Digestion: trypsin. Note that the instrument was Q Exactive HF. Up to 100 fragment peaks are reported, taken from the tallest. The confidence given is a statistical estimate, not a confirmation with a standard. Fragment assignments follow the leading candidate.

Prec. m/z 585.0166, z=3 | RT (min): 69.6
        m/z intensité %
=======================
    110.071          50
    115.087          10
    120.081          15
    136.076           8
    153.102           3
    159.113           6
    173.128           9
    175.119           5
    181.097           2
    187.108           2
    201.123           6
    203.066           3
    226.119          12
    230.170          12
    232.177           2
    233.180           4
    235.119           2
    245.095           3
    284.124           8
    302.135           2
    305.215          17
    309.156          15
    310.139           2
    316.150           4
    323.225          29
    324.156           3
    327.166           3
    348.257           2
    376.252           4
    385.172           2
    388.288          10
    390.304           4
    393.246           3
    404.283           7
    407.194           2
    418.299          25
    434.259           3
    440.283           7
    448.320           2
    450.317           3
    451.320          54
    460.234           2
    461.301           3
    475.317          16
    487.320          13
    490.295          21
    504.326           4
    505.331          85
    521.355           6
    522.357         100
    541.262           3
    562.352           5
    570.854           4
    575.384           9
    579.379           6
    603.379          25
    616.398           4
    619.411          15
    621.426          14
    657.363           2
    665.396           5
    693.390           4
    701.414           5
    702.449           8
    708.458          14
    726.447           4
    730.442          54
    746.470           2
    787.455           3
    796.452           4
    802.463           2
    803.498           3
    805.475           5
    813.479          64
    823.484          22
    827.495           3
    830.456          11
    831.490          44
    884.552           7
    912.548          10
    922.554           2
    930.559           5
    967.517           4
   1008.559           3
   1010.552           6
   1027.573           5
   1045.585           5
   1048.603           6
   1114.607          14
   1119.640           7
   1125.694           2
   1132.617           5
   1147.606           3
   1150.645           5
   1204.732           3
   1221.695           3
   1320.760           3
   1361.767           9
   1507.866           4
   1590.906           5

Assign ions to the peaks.
int SV-CO = 159.113; int TV-CO = 173.128; int SV = 187.108; int TV = 201.123; int N[+0.9840]S = 203.066; int PQ = 226.119; int VN[+0.9840]S-H2O = 284.124; int VN[+0.9840]S = 302.135; intact tag = 305.215; int PQT-H2O = 309.156; int TVN[+0.9840] = 316.150; int PQT = 327.166; a1 = 390.304; b1 = 418.299; y1 = 451.320; b2-H2O = 487.320; b2 = 505.331; y2 = 522.357; int PQTVN[+0.9840] = 541.262; y3 = 621.426; a4 = 702.449; y4 = 708.458; b4 = 730.442; a5 = 803.498; y5-H2O = 805.475; b5-H2O = 813.479; y5 = 823.484; b5 = 831.490; b6-H2O = 912.548; y6 = 922.554; b6 = 930.559; b7-H2O = 1027.573; b7 = 1045.585; b8-H2O = 1114.607; b8 = 1132.617

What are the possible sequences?
[+304.2071]-LSPQTVN[+0.9840]SVAK[+304.2071]
Match probability: 0.99

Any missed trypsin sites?
Count: 0.

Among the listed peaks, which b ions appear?
b1, b2, b4, b5, b6, b7 and b8.

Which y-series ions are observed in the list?
y1, y2, y3, y4, y5 and y6.